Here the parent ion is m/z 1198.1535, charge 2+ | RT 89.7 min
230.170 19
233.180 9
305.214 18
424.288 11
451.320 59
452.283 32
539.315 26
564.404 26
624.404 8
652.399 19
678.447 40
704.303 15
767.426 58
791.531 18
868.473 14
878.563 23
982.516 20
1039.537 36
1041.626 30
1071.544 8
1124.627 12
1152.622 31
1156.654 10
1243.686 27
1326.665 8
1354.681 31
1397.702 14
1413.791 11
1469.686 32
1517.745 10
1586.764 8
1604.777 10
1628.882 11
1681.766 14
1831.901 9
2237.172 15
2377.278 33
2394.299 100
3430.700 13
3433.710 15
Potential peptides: {"[TMTpro]-FSIDTNGISDYSLNIK[TMTpro]": "99%"}
Modifications: a TMTpro tag on the N-terminus and a TMTpro tag on K16; Formula: C95[13C]14H173N21[15N]4O34; Bond coverage: 15 of 15; Organism: Rattus norvegicus; Observed mass: 2394.292 Da; Order not shown by the fragments: none
Ions assigned:
230.170 19 none
233.180 9 none
305.214 18 cleaved tag
424.288 11 a1
451.320 59 y1
452.283 32 b1
539.315 26 b2
564.404 26 y2
624.404 8 a3
652.399 19 b3
678.447 40 y3
704.303 15 none
767.426 58 b4
791.531 18 y4
868.473 14 b5
878.563 23 y5
982.516 20 b6
1039.537 36 b7
1041.626 30 y6
1071.544 8 none
1124.627 12 a8
1152.622 31 b8
1156.654 10 y7
1243.686 27 y8
1326.665 8 none
1354.681 31 b10
1397.702 14 none
1413.791 11 y10
1469.686 32 none
1517.745 10 b11
1586.764 8 b12-H2O
1604.777 10 b12
1628.882 11 y12
1681.766 14 none
1831.901 9 b14
2237.172 15 none
2377.278 33 none
2394.299 100 none
3430.700 13 none
3433.710 15 none

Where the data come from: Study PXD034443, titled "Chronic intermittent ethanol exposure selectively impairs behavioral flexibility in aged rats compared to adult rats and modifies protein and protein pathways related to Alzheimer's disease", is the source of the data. This sample is of Rattus norvegicus origin. Conditions of this sample: material: hippocampus; time: aged (70 weeks old at start); tmt mix: ethanol gavage and water gavage rats; fraction: 9. Digestion of the proteins employed trypsin. Instrument for these spectra: Q Exactive HF.